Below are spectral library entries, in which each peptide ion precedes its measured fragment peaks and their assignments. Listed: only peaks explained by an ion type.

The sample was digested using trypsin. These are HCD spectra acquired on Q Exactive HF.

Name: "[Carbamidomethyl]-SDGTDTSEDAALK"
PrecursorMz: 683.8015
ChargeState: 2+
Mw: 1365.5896
ms2:
- [102.055, 0.113, "imm. E"]
- [117.066, 1.000, "a1"]
- [129.102, 0.879, "y1-H2O"]
- [130.086, 0.336, "y1-NH3"]
- [131.081, 0.100, "int. GT-CO"]
- [143.081, 0.084, "int. AA"]
- [147.112, 0.553, "y1"]
- [159.076, 0.142, "int. GT"]
- [187.071, 0.206, "int. DA"]
- [189.086, 0.068, "int. TS"]
- [217.081, 0.096, "int. TD"]
- [232.092, 0.219, "a2"]
- [242.076, 0.382, "b2-H2O"]
- [242.186, 0.068, "y2-H2O"]
- [258.107, 0.167, "int. DAA"]
- [260.086, 0.633, "b2"]
- [260.196, 0.276, "y2"]
- [317.108, 0.174, "b3"]
- [331.232, 0.201, "y3"]
- [387.150, 0.068, "int. EDAA"]
- [402.269, 0.226, "y4"]
- [517.297, 0.182, "y5"]
- [646.338, 0.075, "y6"]
- [733.372, 0.283, "y7"]
- [834.418, 0.337, "y8"]
- [949.442, 0.355, "y9"]
- [1050.496, 0.119, "y10"]
- [1107.512, 0.410, "y11"]
- [1222.548, 0.090, "y12"]
Posterior probability: 0.85

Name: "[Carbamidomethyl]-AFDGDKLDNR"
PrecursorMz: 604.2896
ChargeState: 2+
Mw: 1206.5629
ms2:
- [101.071, 1.000, "a1"]
- [112.087, 0.132, "imm. R-NH3"]
- [120.081, 0.691, "imm. F"]
- [129.065, 0.078, "b1"]
- [158.092, 0.234, "y1-NH3"]
- [175.118, 0.636, "y1"]
- [248.138, 0.719, "a2"]
- [272.135, 0.134, "y2-NH3"]
- [289.161, 0.865, "y2"]
- [404.187, 0.115, "y3"]
- [409.211, 0.119, "y7 2+"]
- [517.271, 0.121, "y4"]
- [645.367, 0.269, "y5"]
- [817.412, 0.332, "y7"]
- [932.441, 0.391, "y8"]
- [1079.498, 0.090, "y9"]
Posterior probability: 0.90